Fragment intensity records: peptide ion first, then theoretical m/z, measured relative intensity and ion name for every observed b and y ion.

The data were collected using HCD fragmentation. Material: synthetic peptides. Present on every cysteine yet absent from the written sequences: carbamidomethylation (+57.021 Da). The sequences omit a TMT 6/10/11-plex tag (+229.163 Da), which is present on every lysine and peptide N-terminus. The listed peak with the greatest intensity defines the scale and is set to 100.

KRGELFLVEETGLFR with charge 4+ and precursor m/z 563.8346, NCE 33
175.119	7 y1
297.174	4 y5^2
310.536	3 b4^3
322.187	13 y2
348.231	2 b5^3
397.253	24 b6^3
434.948	52 b7^3
465.300	3 b4^2
467.971	23 b8^3
492.293	35 y4
510.985	29 b9^3
521.842	7 b5^2
553.999	12 b10^3
587.682	2 b11^3
593.341	37 y5
595.377	64 b6^2
651.919	100 b7^2
701.453	36 b8^2
722.383	27 y6
765.974	23 b9^2
830.495	10 b10^2
851.426	33 y7
909.530	1 b12^2
950.494	7 y8

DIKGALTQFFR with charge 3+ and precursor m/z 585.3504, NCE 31
175.119	65 y1
322.187	4 y2
345.197	37 b1
408.273	19 b3^2
436.784	9 b4^2
458.281	9 b2
469.256	4 y3
472.302	33 b5^2
528.845	38 b6^2
579.368	50 b7^2
597.314	5 y4
643.398	100 b8^2
648.885	20 y9^2
698.362	11 y5
705.427	71 y10^2
716.932	84 b9^2
790.466	49 b10^2
811.446	12 y6
882.483	6 y7
939.505	15 y8
943.598	2 b5

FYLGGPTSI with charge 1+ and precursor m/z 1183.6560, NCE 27
377.239	29 b1
417.234	9 y4
474.256	4 y5
531.277	6 y6
540.302	61 b2
644.361	8 y7
653.386	100 b3
710.407	57 b4
767.429	77 b5
807.425	14 y8
864.482	2 b6
965.529	27 b7
1052.561	40 b8

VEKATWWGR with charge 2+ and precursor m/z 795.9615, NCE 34
175.119	100 y1
232.140	38 y2
329.239	55 b1
418.220	32 y3
443.792	20 b4^2
458.281	63 b2
494.316	58 b5^2
567.325	35 y7^2
587.355	49 b6^2
604.299	36 y4
631.846	11 y8^2
680.395	17 b7^2
705.347	21 y5
708.906	22 b8^2
776.384	37 y6
815.539	38 b3
886.576	29 b4
987.624	35 b5
1133.642	45 y7
1173.703	15 b6
1262.684	50 y8
1359.782	6 b7

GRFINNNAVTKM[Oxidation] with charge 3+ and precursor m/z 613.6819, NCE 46
166.053	5 y1
222.150	20 b2^2
287.192	4 b1
295.684	3 b3^2
352.226	2 b4^2
409.248	11 b5^2
443.293	7 b2
466.269	33 b6^2
523.291	100 b7^2
558.809	45 b8^2
590.361	5 b3
608.343	11 b9^2
624.359	4 y3
658.867	5 b10^2
703.445	6 b4
723.427	2 y4
817.488	11 b5
931.531	17 b6
1045.574	16 b7
1116.611	10 b8
1215.680	2 b9
1316.727	5 b10

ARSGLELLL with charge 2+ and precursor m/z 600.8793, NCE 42
132.102	5 y1
245.186	8 y2
301.185	3 b4^2
357.727	6 b5^2
422.248	100 b6^2
457.308	2 b2
478.790	19 b7^2
535.332	4 b8^2
544.340	8 b3
714.446	2 b5
843.489	19 b6
956.573	4 b7

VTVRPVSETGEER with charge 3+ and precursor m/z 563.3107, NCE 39
175.119	73 y1
304.162	100 y2
329.239	26 b1
343.232	42 b4^2
391.758	1 b5^2
430.286	32 b2
441.292	3 b6^2
484.808	4 b7^2
490.226	9 y4
502.238	4 y9^2
529.355	19 b3
549.329	30 b8^2
580.289	2 y10^2
591.273	24 y5
599.853	9 b9^2
628.364	28 b10^2
629.823	3 y11^2
680.347	17 y12^2
685.456	2 b4
692.885	90 b11^2
720.316	10 y6
757.407	32 b12^2
807.348	34 y7
906.416	6 y8
1003.469	34 y9

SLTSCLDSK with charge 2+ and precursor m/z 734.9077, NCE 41
317.202	57 b1
376.276	23 y1
430.286	31 b2
463.308	100 y2
531.334	26 b3
578.335	25 y3
618.366	16 b4
691.419	12 y4
778.397	21 b5
851.449	11 y5
891.481	10 b6
938.481	21 y6
1006.508	42 b7
1039.529	17 y7
1093.540	5 b8
1152.613	6 y8

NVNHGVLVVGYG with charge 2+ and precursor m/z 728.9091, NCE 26
239.103	3 y2
296.124	2 y3
395.193	4 y4
425.740	39 b6^2
482.282	100 b7^2
494.261	2 y5
531.817	74 b8^2
557.324	2 b3
581.351	33 b9^2
607.345	1 y6
609.861	40 b10^2
691.393	9 b11^2
694.383	5 b4
751.405	2 b5
850.473	7 b6
963.557	6 b7
1062.626	7 b8
1161.694	1 b9
1218.716	1 b10